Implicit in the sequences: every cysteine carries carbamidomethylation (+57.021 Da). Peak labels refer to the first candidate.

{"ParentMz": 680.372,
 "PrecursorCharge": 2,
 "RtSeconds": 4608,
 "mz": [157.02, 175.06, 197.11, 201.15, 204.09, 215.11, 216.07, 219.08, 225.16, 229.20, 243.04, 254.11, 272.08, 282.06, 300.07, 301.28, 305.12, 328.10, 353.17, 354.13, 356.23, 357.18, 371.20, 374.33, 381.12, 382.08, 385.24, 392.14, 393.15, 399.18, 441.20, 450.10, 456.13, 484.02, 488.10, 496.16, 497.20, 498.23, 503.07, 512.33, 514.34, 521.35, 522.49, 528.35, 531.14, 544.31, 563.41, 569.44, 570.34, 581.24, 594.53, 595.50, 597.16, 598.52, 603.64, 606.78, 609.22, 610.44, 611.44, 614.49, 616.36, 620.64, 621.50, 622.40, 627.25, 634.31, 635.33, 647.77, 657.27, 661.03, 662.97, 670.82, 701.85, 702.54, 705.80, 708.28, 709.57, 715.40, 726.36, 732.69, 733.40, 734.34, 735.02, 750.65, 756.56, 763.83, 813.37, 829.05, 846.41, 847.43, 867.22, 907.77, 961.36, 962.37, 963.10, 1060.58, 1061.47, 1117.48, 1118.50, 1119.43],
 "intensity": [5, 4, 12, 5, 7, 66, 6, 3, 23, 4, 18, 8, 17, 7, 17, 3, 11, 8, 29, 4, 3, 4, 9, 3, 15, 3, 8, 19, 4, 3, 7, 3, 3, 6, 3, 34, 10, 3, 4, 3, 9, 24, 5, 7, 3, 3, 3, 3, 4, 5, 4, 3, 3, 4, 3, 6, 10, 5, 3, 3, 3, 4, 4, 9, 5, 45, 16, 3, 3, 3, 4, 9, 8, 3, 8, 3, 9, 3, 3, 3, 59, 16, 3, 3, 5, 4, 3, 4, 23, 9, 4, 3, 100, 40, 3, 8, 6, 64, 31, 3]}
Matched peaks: y2 +GK (204.09); y3 +T (305.12); y4 +S (392.14); y5 +E (521.35); y6 +I (634.31); y7 +V (733.40); y8 +I (846.41); y9 +D (961.36); y10 +V (1060.58); y11 +G (1117.48); b2 +EL (243.04); b3 +G (300.07); b4 +V (399.18); b5 +D (514.34); b6 +I (627.25); b7 +V (726.36); y7-H2O (715.40); b2-H2O (225.16); b3-H2O (282.06); b4-H2O (381.12); b5-H2O (496.16); b6-H2O (609.22); b7-H2O (708.28); a2 (215.11); a3 (272.08); a4 (371.20); b4-H2O+i (382.08); y4+i (393.15); b5-H2O+i (497.20); y5+i (522.49); y6+i (635.33); y7+i (734.34); y8+i (847.43); y9+i (962.37); y10+i (1061.47); y11+i (1118.50)
Best match: ELGVDIVIESTGK 99%
Elemental formula: C59H102N14O22 | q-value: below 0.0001 | Residues whose order the peaks leave open: E1-L2, G12-K13

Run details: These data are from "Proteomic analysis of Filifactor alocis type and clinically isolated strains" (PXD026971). The material is from Filifactor alocis. Conditions of this sample: material: cells; medium: fastidious anaerobe agar; time: 3 days; extract: tryptic digest (PreOmics iST). The digesting enzyme was trypsin. Spectra from Orbitrap Fusion, fragmentation method HCD. Fragments were measured at unit resolution, so match them within 0.5 m/z.